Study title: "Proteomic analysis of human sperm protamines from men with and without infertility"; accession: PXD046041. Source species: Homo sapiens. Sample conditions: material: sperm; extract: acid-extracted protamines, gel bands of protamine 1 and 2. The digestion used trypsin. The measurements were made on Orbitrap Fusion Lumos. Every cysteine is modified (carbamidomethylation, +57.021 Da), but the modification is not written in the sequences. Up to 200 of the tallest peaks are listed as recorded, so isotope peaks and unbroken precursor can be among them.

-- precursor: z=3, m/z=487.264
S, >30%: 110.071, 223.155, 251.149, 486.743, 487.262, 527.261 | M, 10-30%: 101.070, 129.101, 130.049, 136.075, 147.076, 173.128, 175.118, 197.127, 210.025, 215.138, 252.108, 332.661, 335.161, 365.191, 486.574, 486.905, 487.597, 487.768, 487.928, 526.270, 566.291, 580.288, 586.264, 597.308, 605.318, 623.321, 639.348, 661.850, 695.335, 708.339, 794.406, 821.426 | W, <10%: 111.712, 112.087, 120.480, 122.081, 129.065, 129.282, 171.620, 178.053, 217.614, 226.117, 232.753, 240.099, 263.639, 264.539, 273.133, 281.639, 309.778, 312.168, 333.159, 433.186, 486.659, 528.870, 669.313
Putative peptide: HLGGSQQLLHNKQ (confident)
Formula: C62H102N22O19
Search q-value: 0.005
Source protein: Semenogelin-1 (SEMG1, P04279)
Protein positions: 99-111
Species: Homo sapiens
Observed mass: 1458.770 Da
Stretches of unproven order: S5-Q6, H10-K12
Ions assigned: 101.070 [Q immonium]; 110.071 [H immonium]; 129.065 [y1-H2O]; 130.049 [y1-NH3]; 147.076 [y1]; 217.614 [b5-H2O++]; 223.155 [a2]; 251.149 [b2]; 252.108 [HN internal]; 263.639 [y4++]; 281.639 [b6-H2O++]; 365.191 [b4]; 487.262 [precursor+++]; 487.597 [precursor+++ M+1]; 487.928 [precursor+++ M+2]; 526.270 [y4]; 580.288 [b6]; 605.318 [y11++]; 639.348 [y5]; 661.850 [y12++]; 708.339 [b7]; 821.426 [b8]